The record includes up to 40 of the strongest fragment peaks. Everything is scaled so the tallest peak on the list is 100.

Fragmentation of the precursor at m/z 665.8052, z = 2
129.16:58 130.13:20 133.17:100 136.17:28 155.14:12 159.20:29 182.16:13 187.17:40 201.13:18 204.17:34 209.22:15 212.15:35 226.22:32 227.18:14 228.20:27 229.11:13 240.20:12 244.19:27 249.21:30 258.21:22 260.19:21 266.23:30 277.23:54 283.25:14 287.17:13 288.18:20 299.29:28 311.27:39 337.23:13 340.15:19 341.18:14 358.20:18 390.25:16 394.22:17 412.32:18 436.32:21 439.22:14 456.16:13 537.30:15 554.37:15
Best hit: DKPNVTWNGDAN (75%); none of these (25%)
Fragment ions: y1 133.17, y2 204.17, b2 244.19, b5 554.37, y4-H2O 358.20, b2-H2O 226.22, b5-NH3 537.30, imm. W 159.20

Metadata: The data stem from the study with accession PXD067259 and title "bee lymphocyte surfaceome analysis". The sample analysed here came from Apis mellifera. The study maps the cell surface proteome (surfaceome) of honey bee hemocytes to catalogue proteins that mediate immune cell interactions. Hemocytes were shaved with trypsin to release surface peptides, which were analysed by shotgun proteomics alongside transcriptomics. Sample details: material: hemocytes; extract: cell-surface tryptic shaving peptides. The proteins underwent trypsin digestion. Spectra were recorded on Orbitrap Exploris 240 using HCD fragmentation. Expect fragment mass errors of up to 0.5 m/z.